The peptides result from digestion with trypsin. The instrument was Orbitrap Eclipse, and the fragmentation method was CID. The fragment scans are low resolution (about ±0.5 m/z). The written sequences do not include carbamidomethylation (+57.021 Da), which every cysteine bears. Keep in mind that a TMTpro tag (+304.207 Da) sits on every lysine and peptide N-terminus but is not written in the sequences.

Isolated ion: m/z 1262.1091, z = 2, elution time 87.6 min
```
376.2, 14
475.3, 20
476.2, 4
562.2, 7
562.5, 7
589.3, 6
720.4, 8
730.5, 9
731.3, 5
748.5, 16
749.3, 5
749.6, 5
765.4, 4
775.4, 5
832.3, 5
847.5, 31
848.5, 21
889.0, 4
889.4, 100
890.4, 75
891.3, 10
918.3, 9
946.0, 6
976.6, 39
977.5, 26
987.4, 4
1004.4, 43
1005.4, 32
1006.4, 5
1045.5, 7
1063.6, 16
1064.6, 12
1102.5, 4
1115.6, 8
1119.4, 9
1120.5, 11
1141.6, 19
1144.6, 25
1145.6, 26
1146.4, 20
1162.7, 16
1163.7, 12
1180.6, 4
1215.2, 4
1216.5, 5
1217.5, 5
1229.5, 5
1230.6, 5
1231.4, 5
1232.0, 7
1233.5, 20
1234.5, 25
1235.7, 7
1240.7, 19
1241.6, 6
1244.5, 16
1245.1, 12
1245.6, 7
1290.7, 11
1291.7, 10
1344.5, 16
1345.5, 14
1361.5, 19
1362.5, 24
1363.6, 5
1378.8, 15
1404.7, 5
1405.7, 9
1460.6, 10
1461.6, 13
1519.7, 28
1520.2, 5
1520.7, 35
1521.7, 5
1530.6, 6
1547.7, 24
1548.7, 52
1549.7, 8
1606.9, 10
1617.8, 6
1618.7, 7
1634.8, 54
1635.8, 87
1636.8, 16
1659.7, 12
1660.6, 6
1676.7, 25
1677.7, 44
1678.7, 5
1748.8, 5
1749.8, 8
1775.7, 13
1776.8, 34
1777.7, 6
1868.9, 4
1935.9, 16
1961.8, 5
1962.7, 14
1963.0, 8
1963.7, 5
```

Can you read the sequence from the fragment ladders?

Charge 2+ and m/z 1262.1091 put the neutral mass of the precursor at 2522.204 Da.

Stepping through the y ions from the C-terminus, beginning from water plus a proton (19.018):
y? 589.3: +570.3 = an unread stretch
y? 775.4: +186.1 = W
y? 832.3: +56.9 = G
y? 889.4: +57.1 = G
y? 1004.4: +115.0 = D
y? 1119.4: +115.0 = D
y? 1233.5: +114.1 = N
y? 1361.5: +128.0 = Q
y? 1460.6: +99.1 = V
y? 1547.7: +87.1 = S
y? 1676.7: +129.0 = E
y? 1775.7: +99.0 = V
y? 1961.8: +186.1 = W
From the last y ion to the whole peptide (MH+): 561.4 = tentatively A + W, or C(+57.02) + P, or E + Q, or R + T, after taking off the terminal +304.21, order unknown

b series from the N-terminal end, starting value H+ (1.007):
b1 376.2: +375.2 = A with the terminal +304.21
b2 475.3: +99.1 = V
b4 748.5: +273.2 = tentatively C(+57.02) + L/I, or S + W, order unknown
b5 847.5: +99.0 = V
b6 976.6: +129.1 = E
b7 1063.6: +87.0 = S
b8 1162.7: +99.1 = V
b9 1290.7: +128.0 = Q
b10 1404.7: +114.0 = N
b11 1519.7: +115.0 = D
b12 1634.8: +115.1 = D
b? 1748.8: +114.0 = a gap consistent with N, or G + G

Across the two ladders, b 475.3 to the complement of y 1961.8: 87.1 = S

Together the steps give AVSWVESVQNDDGGW<570.3>, with each open stretch written as its mass.

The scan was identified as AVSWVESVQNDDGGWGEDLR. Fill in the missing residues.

GEDLR weighs 570.276, for the gap of 570.3.
Peptide mass: 2522.200 Da (calculated).

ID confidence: 0.99
Ions assigned: 589.3 -> y5, 775.4 -> y6, 832.3 -> y7, 889.4 -> y8, 1004.4 -> y9, 1119.4 -> y10, 1233.5 -> y11, 1361.5 -> y12, 1460.6 -> y13, 1547.7 -> y14, 1676.7 -> y15, 1775.7 -> y16, 1961.8 -> y17, 376.2 -> b1, 475.3 -> b2, 748.5 -> b4, 847.5 -> b5, 976.6 -> b6, 1063.6 -> b7, 1162.7 -> b8, 1290.7 -> b9, 1404.7 -> b10, 1519.7 -> b11, 1634.8 -> b12, 1748.8 -> b14, 987.4 -> y9-NH3, 1102.5 -> y10-NH3, 1216.5 -> y11-NH3, 1344.5 -> y12-NH3, 1530.6 -> y14-NH3, 1659.7 -> y15-NH3, 730.5 -> b4-H2O, 1045.5 -> b7-H2O, 1144.6 -> b8-H2O, 1145.6 -> b8-NH3, 1617.8 -> b12-NH3, 720.4 -> a4, 476.2 -> b2 13C, 731.3 -> b4-H2O 13C, 749.3 -> b4 13C, 848.5 -> b5 13C, 977.5 -> b6 13C, 1005.4 -> y9 13C, 1064.6 -> b7 13C, 1163.7 -> b8 13C, 1291.7 -> b9 13C, 1345.5 -> y12-NH3 13C, 1618.7 -> b12-NH3 13C, 1660.6 -> y15-NH3 13C